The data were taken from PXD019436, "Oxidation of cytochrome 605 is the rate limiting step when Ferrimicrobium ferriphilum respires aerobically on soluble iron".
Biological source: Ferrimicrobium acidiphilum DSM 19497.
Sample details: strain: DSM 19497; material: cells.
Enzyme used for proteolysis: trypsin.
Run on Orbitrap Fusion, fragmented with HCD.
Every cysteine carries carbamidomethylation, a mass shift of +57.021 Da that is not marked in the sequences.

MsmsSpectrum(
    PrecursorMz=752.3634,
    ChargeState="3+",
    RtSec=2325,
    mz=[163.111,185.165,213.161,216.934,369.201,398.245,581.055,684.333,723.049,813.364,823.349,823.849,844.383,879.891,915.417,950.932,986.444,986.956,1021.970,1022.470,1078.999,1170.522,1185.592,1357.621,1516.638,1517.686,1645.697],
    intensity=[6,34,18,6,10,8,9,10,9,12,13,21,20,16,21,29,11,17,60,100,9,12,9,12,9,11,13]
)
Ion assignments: y(18)(2+) 13C (1022.47) | y(18)(2+) (1021.97) | a(2) (185.17) | y(16)(2+) (950.93) | y(15)(2+) (915.42) | y(13)(2+) 13C (823.85) | b(2) (213.16) | y(14)(2+) (879.89) | y(13)(2+) (823.35) | y(13) (1645.70) | y(9) (1170.52) | y(6) (813.36) | y(17)(2+) (986.44) | y(3) (369.20) | y(5) (684.33) | y(12) (1516.64)
Peptide call: VIAAAALECSVEDLEWEHGR (very strong, 99%)
Modified residues: only the fixed ones; Matched intensity: 77%; Cleavages seen: 11 of 19; Source protein: Carbon monoxide dehydrogenase large chain (cutL2, A0A0D8FV27); Residues: 587-606; Organism: Ferrimicrobium acidiphilum; Residues the ladder does not order: V1-I2, C9-V11, E12-L14, W16-E17, H18-R20